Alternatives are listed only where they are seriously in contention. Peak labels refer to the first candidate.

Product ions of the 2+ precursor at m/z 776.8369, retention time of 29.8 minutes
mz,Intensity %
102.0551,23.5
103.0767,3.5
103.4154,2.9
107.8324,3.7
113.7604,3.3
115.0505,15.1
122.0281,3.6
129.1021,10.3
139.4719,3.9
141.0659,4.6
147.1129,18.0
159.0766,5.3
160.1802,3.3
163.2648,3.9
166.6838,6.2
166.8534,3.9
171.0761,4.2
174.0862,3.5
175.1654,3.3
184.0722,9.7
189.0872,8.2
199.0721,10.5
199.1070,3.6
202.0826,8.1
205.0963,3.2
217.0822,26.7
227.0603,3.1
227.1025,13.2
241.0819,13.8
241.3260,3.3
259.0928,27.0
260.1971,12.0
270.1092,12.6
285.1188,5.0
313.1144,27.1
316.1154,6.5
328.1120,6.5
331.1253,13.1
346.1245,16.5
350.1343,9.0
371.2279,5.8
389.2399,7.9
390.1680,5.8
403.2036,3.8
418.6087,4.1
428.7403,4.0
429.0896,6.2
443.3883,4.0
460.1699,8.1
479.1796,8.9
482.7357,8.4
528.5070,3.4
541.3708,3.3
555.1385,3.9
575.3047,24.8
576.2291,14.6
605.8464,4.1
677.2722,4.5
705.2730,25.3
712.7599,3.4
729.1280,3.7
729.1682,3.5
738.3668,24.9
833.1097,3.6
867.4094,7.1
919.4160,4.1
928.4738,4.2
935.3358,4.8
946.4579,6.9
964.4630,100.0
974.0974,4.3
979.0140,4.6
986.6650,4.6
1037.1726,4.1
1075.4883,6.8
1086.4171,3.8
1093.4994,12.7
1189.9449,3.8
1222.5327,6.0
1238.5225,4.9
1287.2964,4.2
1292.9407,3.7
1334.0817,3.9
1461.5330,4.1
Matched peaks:
* 147.1129 = y1
* 260.1971 = y2
* 389.2399 = y3
* 575.3047 = y5
* 738.3668 = y6
* 867.4094 = y7
* 964.4630 = y8
* 482.7357 = y8^2
* 1093.4994 = y9
* 115.0505 = b1
* 202.0826 = b2
* 331.1253 = b3
* 460.1699 = b4
* 129.1021 = y1-18
* 371.2279 = y3-18
* 946.4579 = y8-18
* 1075.4883 = y9-18
* 184.0722 = b2-18
* 313.1144 = b3-18
* 174.0862 = a2
* 189.0872 = int SE-28
* 199.0721 = int SE-18
* 199.1070 = int EP-28
* 217.0822 = int SE
* 227.1025 = int EP
* 241.0819 = int EE-18
* 259.0928 = int EE
* 316.1154 = int GEE
* 328.1120 = int SEE-18
* 346.1245 = int SEE
* 350.1343 = int EYG
* 390.1680 = int PEY
* 479.1796 = int EYGE
* 576.2291 = int PEYGE
* 705.2730 = int PEYGEE
* 102.0551 = E immonium
Interpretation: [+43.0058]-ASEEEPEYGEEIK (high)
Elemental formula: C65H97N15O29
Calculated mass: 1551.6577 Da
Mass error: +1.0 ppm
Intensity explained: 73%
Protein match: Secretogranin-1 (CHGB, P05060)
Position in protein: 334-346
Organism: Homo sapiens
Neutral mass: 1551.659 Da
Residues whose order the peaks leave open: G9-E10

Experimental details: The sample material stems from Homo sapiens. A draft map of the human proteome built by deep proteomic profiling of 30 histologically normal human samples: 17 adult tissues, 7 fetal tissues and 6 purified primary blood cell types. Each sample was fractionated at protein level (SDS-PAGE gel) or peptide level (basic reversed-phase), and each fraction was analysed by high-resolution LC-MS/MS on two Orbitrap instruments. The proteins had been digested by trypsin. Acquired with HCD fragmentation.